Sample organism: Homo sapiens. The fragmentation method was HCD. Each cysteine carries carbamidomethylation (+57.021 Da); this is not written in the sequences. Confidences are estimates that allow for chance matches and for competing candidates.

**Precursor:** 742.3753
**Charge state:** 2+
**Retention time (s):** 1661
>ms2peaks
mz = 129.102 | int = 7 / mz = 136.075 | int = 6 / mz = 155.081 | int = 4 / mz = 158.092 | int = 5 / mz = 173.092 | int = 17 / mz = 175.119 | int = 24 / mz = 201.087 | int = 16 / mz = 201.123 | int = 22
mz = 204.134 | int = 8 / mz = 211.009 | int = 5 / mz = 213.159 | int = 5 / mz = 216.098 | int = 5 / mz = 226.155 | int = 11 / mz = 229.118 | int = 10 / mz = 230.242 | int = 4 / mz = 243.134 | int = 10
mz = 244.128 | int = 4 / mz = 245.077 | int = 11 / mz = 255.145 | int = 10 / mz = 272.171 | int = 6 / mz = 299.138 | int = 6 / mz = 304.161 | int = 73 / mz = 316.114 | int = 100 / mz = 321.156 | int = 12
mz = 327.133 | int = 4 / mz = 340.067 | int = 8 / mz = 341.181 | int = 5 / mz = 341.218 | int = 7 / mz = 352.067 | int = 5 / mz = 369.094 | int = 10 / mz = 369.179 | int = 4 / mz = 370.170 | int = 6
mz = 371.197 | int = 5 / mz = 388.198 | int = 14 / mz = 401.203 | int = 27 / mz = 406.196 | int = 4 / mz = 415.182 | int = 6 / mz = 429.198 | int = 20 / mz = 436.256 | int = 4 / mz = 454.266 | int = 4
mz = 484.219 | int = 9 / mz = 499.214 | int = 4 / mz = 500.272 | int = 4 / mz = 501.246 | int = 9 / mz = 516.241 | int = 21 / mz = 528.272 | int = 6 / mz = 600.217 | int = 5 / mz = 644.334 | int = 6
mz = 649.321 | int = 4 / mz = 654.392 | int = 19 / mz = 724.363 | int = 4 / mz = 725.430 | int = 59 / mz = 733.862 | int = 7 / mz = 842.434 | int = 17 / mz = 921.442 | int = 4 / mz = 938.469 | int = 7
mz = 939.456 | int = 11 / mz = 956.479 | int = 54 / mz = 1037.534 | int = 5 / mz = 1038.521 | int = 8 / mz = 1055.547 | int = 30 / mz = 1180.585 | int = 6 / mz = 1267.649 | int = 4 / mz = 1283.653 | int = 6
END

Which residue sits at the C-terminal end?
Arginine, R.

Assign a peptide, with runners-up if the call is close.
AEDIVNTPKPDER
Estimated confidence: firm, 99%

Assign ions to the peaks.
  316.114 b3
  304.161 y2
  956.479 y8
  1055.547 y9
  401.203 a4
  175.119 y1
  201.123 internal DI-CO
  516.241 y4
  429.198 b4
  173.092 a2
  842.434 y7
  201.087 b2
  245.077 internal ED
  226.155 internal PK
  939.456 y8-NH3
  229.118 internal DI
  1038.521 y9-NH3
  938.469 y8-H2O
  733.862 parent-NH3 2+
  644.334 y5
  1180.585 b11
  1283.653 y11
  158.092 y1-NH3
  216.098 internal NT
  213.159 internal IV
  341.181 internal KPD
  371.197 y6 2+
  1037.534 y9-H2O
  724.363 y6-NH3
  499.214 y4-NH3